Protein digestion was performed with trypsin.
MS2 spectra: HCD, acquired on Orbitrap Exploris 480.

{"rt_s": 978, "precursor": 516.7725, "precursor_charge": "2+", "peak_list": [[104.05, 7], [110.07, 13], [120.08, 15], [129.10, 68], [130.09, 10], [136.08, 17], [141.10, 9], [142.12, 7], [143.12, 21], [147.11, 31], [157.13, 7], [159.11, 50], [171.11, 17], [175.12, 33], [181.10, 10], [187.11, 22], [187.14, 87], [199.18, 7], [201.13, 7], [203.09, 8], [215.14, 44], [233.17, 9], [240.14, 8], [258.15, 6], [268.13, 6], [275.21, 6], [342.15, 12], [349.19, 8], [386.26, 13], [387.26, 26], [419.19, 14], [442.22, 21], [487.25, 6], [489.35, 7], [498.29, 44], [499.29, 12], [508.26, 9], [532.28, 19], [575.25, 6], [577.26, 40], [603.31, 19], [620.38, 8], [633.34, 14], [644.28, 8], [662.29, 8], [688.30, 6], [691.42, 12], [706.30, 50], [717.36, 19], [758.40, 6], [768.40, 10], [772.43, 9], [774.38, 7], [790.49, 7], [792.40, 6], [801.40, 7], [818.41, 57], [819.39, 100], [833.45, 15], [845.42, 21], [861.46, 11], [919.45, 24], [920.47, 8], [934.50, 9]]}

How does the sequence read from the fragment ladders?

The precursor m/z of 516.7725 at charge 2+ translates to a neutral mass of 1031.530 Da.

Series: y; read from: C-terminus; start: water plus a proton (19.018):
y1 175.12: +156.10 = R
y3 419.19: +244.07 = a gap that fits D + E, or M(+15.99) + P (order open)
y4 532.28: +113.09 = L/I
y5 603.31: +71.03 = A
y6 717.36: +114.05 = N
y7 818.41: +101.05 = T
y8 919.45: +101.04 = T
What remains between the final y ion and the whole peptide (MH+)? 113.09 = L/I

These steps get as far as LTTNAL<244.07>R, leaving the gaps open. L stands for leucine or isoleucine, which have the same mass.

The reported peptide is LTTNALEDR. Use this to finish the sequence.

244.07 Da is ED, whose residues add up to 244.070.
Calculated mass 1031.525 Da; observed 1031.530 Da.

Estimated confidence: 0.99
Ions assigned: [(175.12, "y1"), (187.14, "a2"), (215.14, "b2"), (419.19, "y3"), (508.26, "p-NH3++"), (532.28, "y4"), (603.31, "y5"), (717.36, "y6"), (818.41, "y7"), (919.45, "y8")]